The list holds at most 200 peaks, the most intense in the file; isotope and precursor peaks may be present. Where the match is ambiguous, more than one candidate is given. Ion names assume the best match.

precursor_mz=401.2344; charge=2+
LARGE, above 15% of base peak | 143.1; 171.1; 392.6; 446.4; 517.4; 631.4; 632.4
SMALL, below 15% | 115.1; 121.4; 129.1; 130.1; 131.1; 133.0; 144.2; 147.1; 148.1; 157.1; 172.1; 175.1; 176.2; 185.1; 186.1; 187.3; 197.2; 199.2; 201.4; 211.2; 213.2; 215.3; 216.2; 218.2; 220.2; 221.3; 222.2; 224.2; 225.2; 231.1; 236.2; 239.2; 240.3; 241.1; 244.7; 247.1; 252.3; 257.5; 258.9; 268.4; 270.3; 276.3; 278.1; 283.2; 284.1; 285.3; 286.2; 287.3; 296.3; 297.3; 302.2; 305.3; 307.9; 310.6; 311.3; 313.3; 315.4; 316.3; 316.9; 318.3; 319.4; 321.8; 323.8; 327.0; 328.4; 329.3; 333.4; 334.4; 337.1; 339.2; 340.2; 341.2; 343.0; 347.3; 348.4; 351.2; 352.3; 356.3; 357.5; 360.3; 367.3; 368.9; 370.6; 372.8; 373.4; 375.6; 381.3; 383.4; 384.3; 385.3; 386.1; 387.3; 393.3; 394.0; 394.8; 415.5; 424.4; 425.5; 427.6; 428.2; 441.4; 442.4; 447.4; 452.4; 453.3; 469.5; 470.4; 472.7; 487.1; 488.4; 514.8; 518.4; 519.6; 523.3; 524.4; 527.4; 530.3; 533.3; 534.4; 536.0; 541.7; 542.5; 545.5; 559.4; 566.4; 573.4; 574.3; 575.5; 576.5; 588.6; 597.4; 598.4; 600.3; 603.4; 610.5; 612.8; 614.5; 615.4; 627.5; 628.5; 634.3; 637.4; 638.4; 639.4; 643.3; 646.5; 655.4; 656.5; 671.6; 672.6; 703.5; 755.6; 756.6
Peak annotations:
y1 +K: 147.1
y2 +W: 333.4
y3 +L: 446.4
y4 +A: 517.4
y5 +N: 631.4
y6^2 +L: 372.8
b2 +GL: 171.1
b3 +N: 285.3
b4 +A: 356.3
b5 +L: 469.5
b6 +W: 655.4
y5-NH3: 614.5
b5-NH3: 452.4
b6-NH3: 638.4
a2: 143.1
prec-H2O^2: 392.6
b4 M+1: 357.5
y3 M+1: 447.4
b5-NH3 M+1: 453.3
b5 M+1: 470.4
y4 M+1: 518.4
y5 M+1: 632.4
b6-NH3 M+1: 639.4
b6 M+1: 656.5
Rank 1: GLNALWK
Probability correct: 99%
Precursor mass error: -0.3 ppm
Matched intensity: 83%
Bonds covered: 6 of 6
Precursor neutral mass: 800.454 Da
Order not fixed by the main ion series: none

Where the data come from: Organisms in this study: Bathymodiolus thermophilus and Bathymodiolus azoricus. Sample details: material: gill tissue. Digested with trypsin. MS2 resolution: low (0.5 m/z tolerance).